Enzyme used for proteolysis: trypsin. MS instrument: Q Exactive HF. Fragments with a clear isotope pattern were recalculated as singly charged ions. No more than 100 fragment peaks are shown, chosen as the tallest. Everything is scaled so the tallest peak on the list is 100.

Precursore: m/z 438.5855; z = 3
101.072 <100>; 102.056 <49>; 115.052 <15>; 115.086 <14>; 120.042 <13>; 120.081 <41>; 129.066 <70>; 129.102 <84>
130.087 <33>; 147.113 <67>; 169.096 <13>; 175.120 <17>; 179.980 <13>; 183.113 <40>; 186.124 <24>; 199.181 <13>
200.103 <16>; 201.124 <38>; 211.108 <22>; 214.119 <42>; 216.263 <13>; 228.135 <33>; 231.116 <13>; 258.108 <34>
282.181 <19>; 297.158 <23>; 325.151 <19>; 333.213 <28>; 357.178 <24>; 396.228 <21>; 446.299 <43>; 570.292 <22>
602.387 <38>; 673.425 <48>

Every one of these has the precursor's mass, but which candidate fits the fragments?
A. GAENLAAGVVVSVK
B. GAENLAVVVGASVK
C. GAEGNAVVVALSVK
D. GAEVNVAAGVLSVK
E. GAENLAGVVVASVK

D fits best.

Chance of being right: 99%
Annotation: 101.072 [a(2)], 102.056 [imm(E)], 129.066 [b(2)], 129.102 [y(1)-H2O], 130.087 [y(1)-NH3], 147.113 [y(1)], 183.113 [internal LS-H2O], 186.124 [internal VN-CO], 200.103 [internal AAG], 201.124 [internal LS], 214.119 [internal VN], 228.135 [internal AGV], 258.108 [b(3)], 333.213 [y(3)], 357.178 [b(4)], 446.299 [y(4)], 570.292 [b(6)], 602.387 [y(6)], 673.425 [y(7)]